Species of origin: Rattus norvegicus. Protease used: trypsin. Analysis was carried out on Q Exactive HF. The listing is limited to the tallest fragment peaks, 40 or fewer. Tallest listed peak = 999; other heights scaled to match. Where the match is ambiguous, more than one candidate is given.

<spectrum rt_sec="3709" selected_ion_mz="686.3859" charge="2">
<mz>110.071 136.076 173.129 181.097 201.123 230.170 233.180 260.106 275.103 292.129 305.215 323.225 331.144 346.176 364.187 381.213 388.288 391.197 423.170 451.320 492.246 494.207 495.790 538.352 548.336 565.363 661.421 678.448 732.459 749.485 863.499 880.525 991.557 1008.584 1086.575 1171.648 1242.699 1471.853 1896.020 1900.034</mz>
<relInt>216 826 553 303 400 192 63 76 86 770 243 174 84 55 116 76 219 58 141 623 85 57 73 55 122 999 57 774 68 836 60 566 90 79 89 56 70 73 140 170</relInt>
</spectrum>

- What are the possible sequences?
  TVYQMALNK(tmtpro) - 99%

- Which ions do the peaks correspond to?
  imm(Y) at 136.076, a2 at 173.129, b2 at 201.123, internal-QM at 260.106, internal-YQ at 292.129, whole tag at 305.215, internal-QMA at 331.144, b3-H2O at 346.176, b3 at 364.187, internal-VYQ at 391.197, internal-YQM at 423.170, y1 at 451.320, b4 at 492.246, internal-YQMA at 494.207, y2-NH3 at 548.336, y2 at 565.363, y3-NH3 at 661.421, y3 at 678.448, y4-NH3 at 732.459, y4 at 749.485, y5-NH3 at 863.499, y5 at 880.525, y6-NH3 at 991.557, y6 at 1008.584, y7 at 1171.648

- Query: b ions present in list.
  b2, b3 and b4.

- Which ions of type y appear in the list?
  y1, y2, y3, y4, y5, y6 and y7.

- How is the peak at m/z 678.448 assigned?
  At m/z 678.448: y3, corresponding to the last 3 residues (LNK), charge 1+.